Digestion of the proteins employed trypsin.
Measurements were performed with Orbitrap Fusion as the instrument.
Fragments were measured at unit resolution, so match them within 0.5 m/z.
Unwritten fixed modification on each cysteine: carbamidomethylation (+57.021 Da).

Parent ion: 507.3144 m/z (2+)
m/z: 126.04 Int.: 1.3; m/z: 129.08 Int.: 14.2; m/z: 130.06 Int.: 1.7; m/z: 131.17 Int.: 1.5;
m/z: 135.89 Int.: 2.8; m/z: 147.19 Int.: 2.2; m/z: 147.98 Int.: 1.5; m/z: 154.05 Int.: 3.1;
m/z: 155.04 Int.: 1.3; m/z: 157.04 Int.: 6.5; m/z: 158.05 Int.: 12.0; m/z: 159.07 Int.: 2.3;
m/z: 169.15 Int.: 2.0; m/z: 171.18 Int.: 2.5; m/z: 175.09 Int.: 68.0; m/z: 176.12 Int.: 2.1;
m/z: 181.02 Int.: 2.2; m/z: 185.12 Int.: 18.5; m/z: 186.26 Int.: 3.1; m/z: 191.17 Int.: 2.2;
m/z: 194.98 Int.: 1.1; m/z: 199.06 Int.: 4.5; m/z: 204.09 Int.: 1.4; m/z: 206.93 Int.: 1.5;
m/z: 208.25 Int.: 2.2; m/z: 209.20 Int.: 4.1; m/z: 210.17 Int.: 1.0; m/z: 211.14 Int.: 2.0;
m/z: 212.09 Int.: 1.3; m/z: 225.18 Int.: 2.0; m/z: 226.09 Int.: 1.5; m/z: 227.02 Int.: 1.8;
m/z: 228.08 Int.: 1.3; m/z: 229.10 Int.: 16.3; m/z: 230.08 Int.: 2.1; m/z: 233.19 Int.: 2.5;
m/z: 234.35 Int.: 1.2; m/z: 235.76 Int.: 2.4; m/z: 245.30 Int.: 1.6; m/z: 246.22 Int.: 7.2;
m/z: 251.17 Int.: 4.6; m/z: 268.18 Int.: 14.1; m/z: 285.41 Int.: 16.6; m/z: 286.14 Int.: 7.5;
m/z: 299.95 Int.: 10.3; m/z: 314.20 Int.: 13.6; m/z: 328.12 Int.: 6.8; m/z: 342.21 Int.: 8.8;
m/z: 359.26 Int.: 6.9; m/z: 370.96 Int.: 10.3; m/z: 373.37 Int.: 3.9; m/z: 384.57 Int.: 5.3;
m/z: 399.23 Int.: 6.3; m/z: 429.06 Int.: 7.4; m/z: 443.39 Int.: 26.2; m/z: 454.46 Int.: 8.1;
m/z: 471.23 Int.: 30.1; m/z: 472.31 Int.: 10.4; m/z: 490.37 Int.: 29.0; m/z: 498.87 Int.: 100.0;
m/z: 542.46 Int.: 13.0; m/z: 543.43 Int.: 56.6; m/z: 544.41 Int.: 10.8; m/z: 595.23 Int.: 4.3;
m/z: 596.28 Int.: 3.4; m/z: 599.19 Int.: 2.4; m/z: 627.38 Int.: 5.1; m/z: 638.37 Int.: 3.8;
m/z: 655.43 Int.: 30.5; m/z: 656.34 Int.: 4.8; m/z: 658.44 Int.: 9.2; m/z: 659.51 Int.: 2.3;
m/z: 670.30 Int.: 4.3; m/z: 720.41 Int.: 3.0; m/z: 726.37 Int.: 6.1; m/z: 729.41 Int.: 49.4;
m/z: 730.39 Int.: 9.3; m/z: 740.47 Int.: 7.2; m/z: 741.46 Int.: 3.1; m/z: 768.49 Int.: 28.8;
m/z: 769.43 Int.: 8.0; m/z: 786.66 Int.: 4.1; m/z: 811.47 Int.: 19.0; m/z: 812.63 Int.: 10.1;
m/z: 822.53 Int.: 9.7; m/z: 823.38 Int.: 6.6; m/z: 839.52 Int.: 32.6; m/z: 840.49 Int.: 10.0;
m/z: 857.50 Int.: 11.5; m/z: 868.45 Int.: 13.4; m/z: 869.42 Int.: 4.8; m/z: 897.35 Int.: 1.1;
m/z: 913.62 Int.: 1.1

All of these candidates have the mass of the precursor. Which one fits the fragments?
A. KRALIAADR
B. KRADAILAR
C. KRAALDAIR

The answer is B, KRADAILAR.

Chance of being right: 0.99
Fragment assignments:
175.09	y1
543.43	y5
729.41	y7
839.52	b8
655.43	b6
471.23	b4
768.49	b7
443.39	y8++
229.10	y2-NH3
268.18	b2-NH3
868.45	y8-NH3
542.46	b5
158.05	y1-NH3
544.41	y5 isotope
472.31	y4
840.49	b8 isotope
822.53	b8-NH3
730.39	y7 isotope
658.44	y6
342.21	y3-NH3
769.43	b7 isotope
246.22	y2
740.47	a7
359.26	y3
823.38	b8-NH3 isotope
627.38	a6
869.42	y8-NH3 isotope
656.34	b6 isotope
638.37	b6-NH3
659.51	y6 isotope